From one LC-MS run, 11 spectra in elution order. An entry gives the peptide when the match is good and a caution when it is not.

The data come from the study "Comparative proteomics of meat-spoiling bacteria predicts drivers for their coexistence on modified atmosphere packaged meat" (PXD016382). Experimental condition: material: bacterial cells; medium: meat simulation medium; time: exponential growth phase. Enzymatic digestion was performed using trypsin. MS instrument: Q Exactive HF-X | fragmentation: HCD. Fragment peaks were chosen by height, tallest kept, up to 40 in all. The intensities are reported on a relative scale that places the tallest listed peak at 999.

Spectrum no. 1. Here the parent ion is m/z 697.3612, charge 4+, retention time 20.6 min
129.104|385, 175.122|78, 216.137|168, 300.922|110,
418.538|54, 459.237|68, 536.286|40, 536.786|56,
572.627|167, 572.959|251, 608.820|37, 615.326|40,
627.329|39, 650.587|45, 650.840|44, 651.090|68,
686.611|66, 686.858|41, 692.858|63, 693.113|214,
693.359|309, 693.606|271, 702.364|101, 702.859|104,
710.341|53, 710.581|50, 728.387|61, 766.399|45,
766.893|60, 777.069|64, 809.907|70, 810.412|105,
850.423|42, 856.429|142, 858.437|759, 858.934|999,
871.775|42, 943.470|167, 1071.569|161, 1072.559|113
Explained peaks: 175.122 (y1 +R), 702.364 (y14^2+), 766.399 (y15^2+ +Q), 809.907 (y16^2+ +S), 858.437 (y17^2+ +P), 572.627 (y17^3+), 615.326 (y18^3+ +K), 459.237 (b4), 627.329 (b6 +PA), 728.387 (b7 +T), 856.429 (b8 +Q), 943.470 (b9 +S), 1071.569 (b10 +K), 536.286 (b10^2+), 693.359 (y14-H2O^2+), 692.858 (p-H2O^4+), 693.113 (p-NH3^4+), 572.959 (y17^3+ 13C), 810.412 (y16^2+ 13C), 858.934 (y17^2+ 13C)
Shortlist: {"STNRPATQSKPSQSTSARPAQSGTANR": "90%"}
Modified residues: none | Bond coverage: 10 of 26 | Protein's organism: Carnobacterium divergens | Order not shown by the fragments: S1-R4, P5-A6, S14-N26

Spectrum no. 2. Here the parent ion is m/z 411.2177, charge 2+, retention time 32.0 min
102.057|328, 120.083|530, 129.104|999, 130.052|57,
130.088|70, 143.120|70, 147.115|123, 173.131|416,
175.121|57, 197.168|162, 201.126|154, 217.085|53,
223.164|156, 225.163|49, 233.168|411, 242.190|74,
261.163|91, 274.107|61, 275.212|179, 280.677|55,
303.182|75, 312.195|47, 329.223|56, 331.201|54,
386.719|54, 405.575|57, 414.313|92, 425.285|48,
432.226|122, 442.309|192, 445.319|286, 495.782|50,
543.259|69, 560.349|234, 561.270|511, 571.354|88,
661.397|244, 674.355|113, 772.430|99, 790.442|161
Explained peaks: 175.121 (y1 +R), 303.182 (y3 +AG), 432.226 (y4 +E), 561.270 (y5 +E), 674.355 (y6 +L), 261.163 (b2 +FL), 543.259 (y5-H2O), 233.168 (a2), 102.057 (imm(E)), 120.083 (imm(F))
Shortlist: {"FLEEAGR": "99%"}
Modified residues: none | Bond coverage: 5 of 6 | Order not shown by the fragments: A5-G6
Looks chimeric with: KISIETDGLKK/3 at m/z 411.25, with 147.115 (y1), 242.190 (b2), 275.212 (y2), 329.223 (b3), 442.309 (b4), 445.319 (y4), 560.349 (y5), 571.354 (b5), 661.397 (y6), 790.442 (y7)

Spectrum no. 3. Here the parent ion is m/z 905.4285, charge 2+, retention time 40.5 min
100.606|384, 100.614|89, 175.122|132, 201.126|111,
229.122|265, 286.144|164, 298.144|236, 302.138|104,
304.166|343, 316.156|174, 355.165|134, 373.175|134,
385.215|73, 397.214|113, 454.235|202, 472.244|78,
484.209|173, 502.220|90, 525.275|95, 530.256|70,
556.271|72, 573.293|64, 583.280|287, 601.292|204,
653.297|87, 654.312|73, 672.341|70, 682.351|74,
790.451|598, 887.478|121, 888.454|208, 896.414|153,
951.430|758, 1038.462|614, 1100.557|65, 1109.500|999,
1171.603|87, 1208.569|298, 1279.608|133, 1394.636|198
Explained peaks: 175.122 (y1 +R), 304.166 (y2 +E), 653.297 (y5 +SFD), 951.430 (y8 +PSN), 1038.462 (y9 +S), 1109.500 (y10 +A), 1208.569 (y11 +V), 1279.608 (y12 +A), 1394.636 (y13 +D), 229.122 (b2 +VE), 316.156 (b3 +S), 530.256 (b5 +VD), 601.292 (b6 +A), 298.144 (b3-H2O), 397.214 (b4-H2O), 583.280 (b6-H2O), 682.351 (b7-H2O), 201.126 (a2), 573.293 (a6), 896.414 (p-NH3^2+), 286.144 (VDA internal), 302.138 (SVD internal), 373.175 (SVDA internal), 385.215 (VDAV internal)
Shortlist: {"VESVDAVASPSNSFDER isolated at M+1": "90%"}
Modified residues: none | Bond coverage: 11 of 16 | Order not shown by the fragments: V1-E2, P10-N12, S13-D15

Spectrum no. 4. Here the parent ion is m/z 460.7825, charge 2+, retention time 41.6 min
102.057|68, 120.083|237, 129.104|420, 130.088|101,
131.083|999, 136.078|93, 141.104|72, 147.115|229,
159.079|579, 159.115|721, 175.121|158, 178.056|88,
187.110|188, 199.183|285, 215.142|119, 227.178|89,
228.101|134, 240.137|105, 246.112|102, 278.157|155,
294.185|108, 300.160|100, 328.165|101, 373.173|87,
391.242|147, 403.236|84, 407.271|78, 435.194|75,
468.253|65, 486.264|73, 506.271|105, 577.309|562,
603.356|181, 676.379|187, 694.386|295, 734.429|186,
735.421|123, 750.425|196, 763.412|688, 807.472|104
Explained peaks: 147.115 (y1 +K), 694.386 (y6), 807.472 (y7 +L), 227.178 (b2 +IL), 130.088 (y1-NH3), 676.379 (y6-H2O), 199.183 (a2), 136.078 (imm(Y))
Shortlist: {"ILYEAAIK": "90%"}
Modified residues: none | Bond coverage: 3 of 7 | Order not shown by the fragments: Y3-I7

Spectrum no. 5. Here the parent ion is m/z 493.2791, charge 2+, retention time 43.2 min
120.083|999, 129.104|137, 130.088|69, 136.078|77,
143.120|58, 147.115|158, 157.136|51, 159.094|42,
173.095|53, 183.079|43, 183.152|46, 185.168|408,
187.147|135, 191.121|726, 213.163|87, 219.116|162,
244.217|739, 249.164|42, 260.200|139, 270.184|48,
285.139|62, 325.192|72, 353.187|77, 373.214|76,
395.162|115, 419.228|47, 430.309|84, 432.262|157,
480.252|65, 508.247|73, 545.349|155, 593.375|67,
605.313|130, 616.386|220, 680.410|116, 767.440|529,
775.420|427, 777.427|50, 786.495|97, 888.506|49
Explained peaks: 147.115 (y1 +K), 260.200 (y2 +I), 430.309 (y4 +GI), 593.375 (y5 +Y), 680.410 (y6 +S), 767.440 (y7 +S), 219.116 (b2 +AF), 129.104 (y1-H2O), 130.088 (y1-NH3), 191.121 (a2), 395.162 (SSYG internal), 120.083 (imm(F)), 136.078 (imm(Y))
Shortlist: {"AFSSYGIIK": "99%"}
Modified residues: none | Bond coverage: 6 of 8 | Protein's organism: Carnobacterium divergens | Order not shown by the fragments: A1-F2, G6-I7

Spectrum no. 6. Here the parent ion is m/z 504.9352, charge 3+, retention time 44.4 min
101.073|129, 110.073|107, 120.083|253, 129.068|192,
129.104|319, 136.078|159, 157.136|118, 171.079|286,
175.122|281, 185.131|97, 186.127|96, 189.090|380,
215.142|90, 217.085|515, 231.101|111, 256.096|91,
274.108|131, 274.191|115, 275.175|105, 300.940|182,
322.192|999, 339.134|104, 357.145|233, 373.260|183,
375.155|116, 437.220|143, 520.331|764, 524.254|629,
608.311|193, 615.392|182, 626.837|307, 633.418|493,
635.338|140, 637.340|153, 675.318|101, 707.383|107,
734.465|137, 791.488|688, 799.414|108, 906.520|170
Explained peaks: 275.175 (y3 +AGK), 608.311 (y6 +AFD), 707.383 (y7 +V), 675.318 (b6-H2O), 231.101 (a2), 110.073 (imm(H)), 120.083 (imm(F))
Shortlist: {"EEPTHVLVAFDAGK": "60%", "something else": "40%"}

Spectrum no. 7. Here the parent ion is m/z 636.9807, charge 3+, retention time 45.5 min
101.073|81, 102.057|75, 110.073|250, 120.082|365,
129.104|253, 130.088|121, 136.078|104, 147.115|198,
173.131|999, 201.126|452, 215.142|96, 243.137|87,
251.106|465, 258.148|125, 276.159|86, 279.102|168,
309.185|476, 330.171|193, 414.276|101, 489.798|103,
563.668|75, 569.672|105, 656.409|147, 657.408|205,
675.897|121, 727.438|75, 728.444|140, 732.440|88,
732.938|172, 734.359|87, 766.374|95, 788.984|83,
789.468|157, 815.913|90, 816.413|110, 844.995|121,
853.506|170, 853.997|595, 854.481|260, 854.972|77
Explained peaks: 147.115 (y1 +K), 766.374 (y13^2+), 815.913 (y14^2+ +V), 279.102 (b2 +DY), 129.104 (y1-H2O), 130.088 (y1-NH3), 258.148 (y2-NH3), 734.359 (y6-NH3), 251.106 (a2), 101.073 (imm(Q)), 102.057 (imm(E)), 110.073 (imm(H)), 136.078 (imm(Y)), 816.413 (y14^2+ 13C)
Shortlist: {"DYVDIETHNAYAELQK": "60%", "something else": "40%"}

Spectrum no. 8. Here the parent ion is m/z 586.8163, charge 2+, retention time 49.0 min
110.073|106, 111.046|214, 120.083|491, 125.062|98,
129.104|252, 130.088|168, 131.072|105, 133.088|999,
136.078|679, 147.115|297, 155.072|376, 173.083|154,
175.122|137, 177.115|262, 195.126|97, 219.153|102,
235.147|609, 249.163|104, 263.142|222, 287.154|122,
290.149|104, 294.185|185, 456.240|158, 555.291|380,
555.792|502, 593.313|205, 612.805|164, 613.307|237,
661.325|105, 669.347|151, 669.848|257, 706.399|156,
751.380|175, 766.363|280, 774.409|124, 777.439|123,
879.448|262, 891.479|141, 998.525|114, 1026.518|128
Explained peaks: 147.115 (y1 +K), 294.185 (y2 +F), 766.363 (b6), 879.448 (b7 +L), 1026.518 (b8 +F), 129.104 (y1-H2O), 130.088 (y1-NH3), 287.154 (b2-NH3), 998.525 (a8), 120.083 (imm(F))
Shortlist: {"FREFGELFK": "90%"}
Modified residues: none | Bond coverage: 3 of 8 | Protein's organism: Carnobacterium divergens | Order not shown by the fragments: F1-E6

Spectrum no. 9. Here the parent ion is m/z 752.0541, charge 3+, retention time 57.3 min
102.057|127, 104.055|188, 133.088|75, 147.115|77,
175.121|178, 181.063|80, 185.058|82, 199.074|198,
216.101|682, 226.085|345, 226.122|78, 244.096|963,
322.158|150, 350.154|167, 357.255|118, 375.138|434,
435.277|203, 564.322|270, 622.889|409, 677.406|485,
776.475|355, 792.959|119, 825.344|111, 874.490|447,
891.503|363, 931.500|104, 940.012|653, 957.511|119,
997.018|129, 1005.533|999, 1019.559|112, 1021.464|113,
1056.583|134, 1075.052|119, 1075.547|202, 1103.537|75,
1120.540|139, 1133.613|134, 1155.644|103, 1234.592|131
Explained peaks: 175.121 (y1 +R), 435.277 (y3 +FI), 564.322 (y4 +E), 677.406 (y5 +L), 776.475 (y6 +V), 891.503 (y7 +D), 1019.559 (y8 +Q), 1133.613 (y9 +N), 792.959 (y13^2+), 874.490 (y14^2+ +Y), 940.012 (y15^2+ +M), 1005.533 (y16^2+ +M), 244.096 (b2 +NE), 375.138 (b3 +M), 825.344 (b6 +MYR), 1021.464 (b8 +PV), 1120.540 (b9 +V), 1234.592 (b10 +N), 931.500 (y15-NH3^2+), 997.018 (y16-NH3^2+), 226.085 (b2-H2O), 216.101 (a2), 102.057 (imm(E)), 104.055 (imm(M))
Shortlist: {"NEMMYRPVVNQDVLEFIR isolated at M+1": "90%"}
Modified residues: none | Bond coverage: 14 of 17 | Order not shown by the fragments: N1-E2, P7-V8, F16-I17

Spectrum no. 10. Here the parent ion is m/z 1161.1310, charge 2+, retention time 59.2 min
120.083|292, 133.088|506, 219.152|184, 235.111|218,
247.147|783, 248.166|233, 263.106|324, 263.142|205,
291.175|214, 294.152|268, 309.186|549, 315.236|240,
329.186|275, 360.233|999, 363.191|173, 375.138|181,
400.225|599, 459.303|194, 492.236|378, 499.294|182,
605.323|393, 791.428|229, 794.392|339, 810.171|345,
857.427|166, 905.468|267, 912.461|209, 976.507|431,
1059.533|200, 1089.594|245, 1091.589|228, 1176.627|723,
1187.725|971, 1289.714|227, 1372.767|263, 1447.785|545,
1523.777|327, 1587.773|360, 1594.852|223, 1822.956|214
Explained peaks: 248.166 (y2 +TK), 363.191 (y3 +D), 492.236 (y4 +E), 605.323 (y5 +I), 791.428 (y7 +SV), 905.468 (y8 +N), 976.507 (y9 +A), 1089.594 (y10 +L), 1176.627 (y11 +S), 1289.714 (y12 +I), 1447.785 (y14 +GT), 1594.852 (y15 +F), 1822.956 (y17 +NN), 329.186 (b3 +TLN), 400.225 (b4 +A), 499.294 (b5 +V), 857.427 (b8-NH3), 120.083 (imm(F))
Shortlist: {"TLNAVNNFGTISLANSVIEDTK": "90%"}
Modified residues: none | Bond coverage: 15 of 21 | Protein's organism: Carnobacterium divergens | Order not shown by the fragments: T1-N3, G9-T10, S16-V17, T21-K22

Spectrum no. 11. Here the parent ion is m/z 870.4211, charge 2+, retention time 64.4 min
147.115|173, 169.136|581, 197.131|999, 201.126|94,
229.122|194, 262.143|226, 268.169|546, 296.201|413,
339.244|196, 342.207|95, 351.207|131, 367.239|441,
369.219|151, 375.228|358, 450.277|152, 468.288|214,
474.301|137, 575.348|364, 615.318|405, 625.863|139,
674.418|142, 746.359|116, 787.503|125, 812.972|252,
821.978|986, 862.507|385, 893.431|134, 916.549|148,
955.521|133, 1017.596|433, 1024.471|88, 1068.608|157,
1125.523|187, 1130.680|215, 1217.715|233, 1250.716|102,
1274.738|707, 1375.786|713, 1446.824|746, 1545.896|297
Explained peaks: 147.115 (y1 +K), 746.359 (y6), 893.431 (y7 +F), 1024.471 (y8 +M), 229.122 (b2 +DL), 342.207 (b3 +L), 615.318 (b5 +C(cam)L), 1125.523 (b9), 201.126 (a2)
Shortlist: {"DLLC(cam)LTMFMPQNEK": "90%"}
Modified residues: carbamidomethylation on C4 | Bond coverage: 8 of 13 | Order not shown by the fragments: D1-L2, C4-L5, P10-E13